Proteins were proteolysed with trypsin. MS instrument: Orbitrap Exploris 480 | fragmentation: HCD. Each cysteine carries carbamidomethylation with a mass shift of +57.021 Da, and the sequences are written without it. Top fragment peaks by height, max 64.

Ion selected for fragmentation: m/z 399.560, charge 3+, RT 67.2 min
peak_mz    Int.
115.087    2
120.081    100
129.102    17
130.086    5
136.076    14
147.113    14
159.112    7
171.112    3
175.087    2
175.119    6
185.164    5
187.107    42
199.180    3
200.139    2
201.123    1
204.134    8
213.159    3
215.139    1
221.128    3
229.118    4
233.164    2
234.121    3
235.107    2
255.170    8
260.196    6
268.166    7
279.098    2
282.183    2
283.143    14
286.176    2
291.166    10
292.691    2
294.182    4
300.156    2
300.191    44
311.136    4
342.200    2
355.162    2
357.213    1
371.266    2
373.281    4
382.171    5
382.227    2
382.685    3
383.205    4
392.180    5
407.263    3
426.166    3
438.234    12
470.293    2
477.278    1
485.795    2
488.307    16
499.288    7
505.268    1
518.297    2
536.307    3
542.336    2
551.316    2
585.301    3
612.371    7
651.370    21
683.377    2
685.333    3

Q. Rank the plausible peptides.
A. AAKLDLFFSGK, probability 0.99

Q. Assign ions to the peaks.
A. 115.087 (a2); 120.081 (Imm-F); 129.102 (y1-H2O); 130.086 (y1-NH3); 147.113 (y1); 187.107 (y2-NH3); 200.139 (int AK); 201.123 (int LD-CO); 204.134 (y2); 229.118 (int LD); 235.107 (int FS); 291.166 (y3); 342.200 (int LDL); 357.213 (int KLD); 438.234 (y4); 470.293 (int KLDL); 499.288 (b5); 585.301 (y5); 612.371 (b6)